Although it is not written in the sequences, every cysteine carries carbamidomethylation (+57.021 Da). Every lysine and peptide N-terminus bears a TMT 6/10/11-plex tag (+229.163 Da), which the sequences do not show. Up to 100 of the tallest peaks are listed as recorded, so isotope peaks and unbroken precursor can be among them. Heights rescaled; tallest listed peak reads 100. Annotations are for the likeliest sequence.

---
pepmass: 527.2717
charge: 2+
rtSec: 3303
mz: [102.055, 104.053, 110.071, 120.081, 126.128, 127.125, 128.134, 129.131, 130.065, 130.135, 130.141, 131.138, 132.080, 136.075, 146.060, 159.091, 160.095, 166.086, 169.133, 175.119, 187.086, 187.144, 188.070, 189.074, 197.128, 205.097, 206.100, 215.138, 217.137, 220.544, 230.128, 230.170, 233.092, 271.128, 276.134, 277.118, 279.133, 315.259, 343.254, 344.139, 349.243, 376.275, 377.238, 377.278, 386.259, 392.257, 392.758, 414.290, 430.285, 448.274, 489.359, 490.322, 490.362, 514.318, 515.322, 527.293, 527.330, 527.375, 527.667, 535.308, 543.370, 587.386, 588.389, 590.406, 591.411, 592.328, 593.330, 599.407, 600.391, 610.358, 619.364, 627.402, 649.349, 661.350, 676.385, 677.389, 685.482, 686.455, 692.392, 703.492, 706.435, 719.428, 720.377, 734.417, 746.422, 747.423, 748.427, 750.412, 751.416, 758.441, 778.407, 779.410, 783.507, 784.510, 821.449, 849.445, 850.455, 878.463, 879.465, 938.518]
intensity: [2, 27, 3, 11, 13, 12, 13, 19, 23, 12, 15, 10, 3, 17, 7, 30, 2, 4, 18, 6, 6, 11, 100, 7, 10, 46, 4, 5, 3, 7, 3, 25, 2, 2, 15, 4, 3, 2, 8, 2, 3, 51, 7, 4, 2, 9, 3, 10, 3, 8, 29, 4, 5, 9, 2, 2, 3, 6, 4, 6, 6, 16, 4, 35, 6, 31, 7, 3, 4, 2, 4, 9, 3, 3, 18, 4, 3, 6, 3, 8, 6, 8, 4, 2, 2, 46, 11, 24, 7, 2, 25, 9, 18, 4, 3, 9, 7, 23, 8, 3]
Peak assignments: 205.097 is y1 +W, 276.134 is y2 +A, 377.238 is b1 +F, 448.274 is b2 +A, 535.308 is b3 +S, 592.328 is b4 +G, 778.407 is b5 +W, 849.445 is b6 +A, 187.086 is y1-H2O, 349.243 is a1, 750.412 is a5, 821.449 is a6, 120.081 is F immonium, 159.091 is W immonium, 230.170 is tag ion, 126.128 is reporter, 127.125 is reporter, 128.134 is reporter, 129.131 is reporter, 130.135 is reporter, 130.141 is reporter, 131.138 is reporter, 160.095 is W immonium 13C, 206.100 is y1 13C, 593.330 is b4 13C, 751.416 is a5 13C, 779.410 is b5 13C, 850.455 is b6 13C
Sequences that fit:
- FASGWAW | 0.98
Molecular formula: C50[13C]4H69N10[15N]O11
Precursor error: +0.6 ppm
Backbone bonds with an ion: 6 of 6
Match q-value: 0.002
Observed mass: 1052.529 Da
Termini: one end was not made by the enzyme
Residues whose order the peaks leave open: none

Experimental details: Biological source: Oceanidesulfovibrio marinus. Sample details: run type: fraction series; strain: CS1; material: cells. Digested with trypsin. Tandem mass spectra were obtained on Q Exactive Plus by means of HCD fragmentation.